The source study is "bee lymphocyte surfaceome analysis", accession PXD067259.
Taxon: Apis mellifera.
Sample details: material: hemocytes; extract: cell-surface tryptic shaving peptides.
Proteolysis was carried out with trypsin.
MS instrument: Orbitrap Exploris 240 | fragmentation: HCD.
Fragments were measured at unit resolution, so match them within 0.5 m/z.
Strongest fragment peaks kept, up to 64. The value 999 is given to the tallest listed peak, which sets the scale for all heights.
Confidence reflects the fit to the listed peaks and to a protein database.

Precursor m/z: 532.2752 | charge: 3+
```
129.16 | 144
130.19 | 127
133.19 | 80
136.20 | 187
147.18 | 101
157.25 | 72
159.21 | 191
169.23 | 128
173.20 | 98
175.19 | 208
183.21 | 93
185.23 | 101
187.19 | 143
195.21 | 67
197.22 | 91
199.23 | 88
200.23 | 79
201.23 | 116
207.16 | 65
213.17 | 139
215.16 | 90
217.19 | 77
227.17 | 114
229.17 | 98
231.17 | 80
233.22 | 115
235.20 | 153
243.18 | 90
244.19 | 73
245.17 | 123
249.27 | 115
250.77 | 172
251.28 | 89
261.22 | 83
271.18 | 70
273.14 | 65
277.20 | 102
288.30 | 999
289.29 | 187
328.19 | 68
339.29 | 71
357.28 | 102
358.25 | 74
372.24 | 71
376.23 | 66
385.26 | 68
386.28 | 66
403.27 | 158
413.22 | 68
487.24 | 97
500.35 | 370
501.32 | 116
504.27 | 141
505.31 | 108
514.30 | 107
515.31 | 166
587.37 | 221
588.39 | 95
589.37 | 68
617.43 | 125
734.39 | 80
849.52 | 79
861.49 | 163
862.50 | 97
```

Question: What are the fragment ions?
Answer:
y1	175.19
y2	288.30
y3	403.27
y4	500.35
y4^2+	250.77
y5	587.37
y7	849.52
b3	357.28
b4	504.27
b5	617.43
b7	861.49
y1-H2O	157.25
y2-NH3	271.18
y3-H2O	385.26
b3-H2O	339.29
y4 isotope	501.32
y5 isotope	588.39
b7 isotope	862.50

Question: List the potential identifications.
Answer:
1) KVEFLEDFSPDIR (very high, 99%)

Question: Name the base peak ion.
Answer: m/z 288.30 is due to y2, that is, the last 2 residues (IR), charge 1+.

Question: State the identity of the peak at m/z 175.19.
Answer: m/z 175.19 is assigned as y1, that is, the last residue (R), charge 1+.